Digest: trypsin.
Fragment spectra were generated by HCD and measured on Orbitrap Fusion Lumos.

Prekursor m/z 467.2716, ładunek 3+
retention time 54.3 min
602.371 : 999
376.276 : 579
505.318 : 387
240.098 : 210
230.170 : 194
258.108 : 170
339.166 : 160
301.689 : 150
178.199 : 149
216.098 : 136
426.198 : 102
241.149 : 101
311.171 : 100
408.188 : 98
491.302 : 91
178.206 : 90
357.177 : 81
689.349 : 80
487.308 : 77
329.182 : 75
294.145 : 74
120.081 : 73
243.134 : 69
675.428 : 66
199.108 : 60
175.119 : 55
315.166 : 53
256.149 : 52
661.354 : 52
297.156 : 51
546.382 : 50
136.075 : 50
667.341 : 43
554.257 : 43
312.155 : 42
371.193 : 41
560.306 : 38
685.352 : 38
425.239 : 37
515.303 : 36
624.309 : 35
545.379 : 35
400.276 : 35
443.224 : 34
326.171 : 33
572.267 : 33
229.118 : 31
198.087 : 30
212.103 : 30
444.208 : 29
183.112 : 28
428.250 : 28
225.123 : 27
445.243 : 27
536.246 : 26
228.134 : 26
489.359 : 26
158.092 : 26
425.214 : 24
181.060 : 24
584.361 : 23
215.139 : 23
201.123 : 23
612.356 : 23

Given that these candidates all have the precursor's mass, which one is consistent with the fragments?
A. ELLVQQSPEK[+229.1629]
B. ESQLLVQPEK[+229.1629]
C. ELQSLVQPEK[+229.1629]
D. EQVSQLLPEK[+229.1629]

Select D (EQVSQLLPEK[+229.1629]). Tally of matched b and y ions: 5 for A, 4 for B, 7 for C and 9 for D.

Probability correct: 99%
Ion assignments: 198.087 is SQ-H2O internal; 216.098 is SQ internal; 228.134 is QV internal; 230.170 is intact tag; 240.098 is b_2-H2O; 258.108 is b_2; 297.156 is QVS-H2O internal; 301.689 is y_3²⁺; 315.166 is QVS internal; 329.182 is a_3; 339.166 is b_3-H2O; 357.177 is b_3; 376.276 is y_1; 426.198 is b_4-H2O; 428.250 is VSQL internal; 443.224 is QVSQ internal; 444.208 is b_4; 487.308 is y_2-H2O; 505.318 is y_2; 554.257 is b_5-H2O; 572.267 is b_5; 584.361 is y_3-H2O; 602.371 is y_3; 667.341 is b_6-H2O; 685.352 is b_6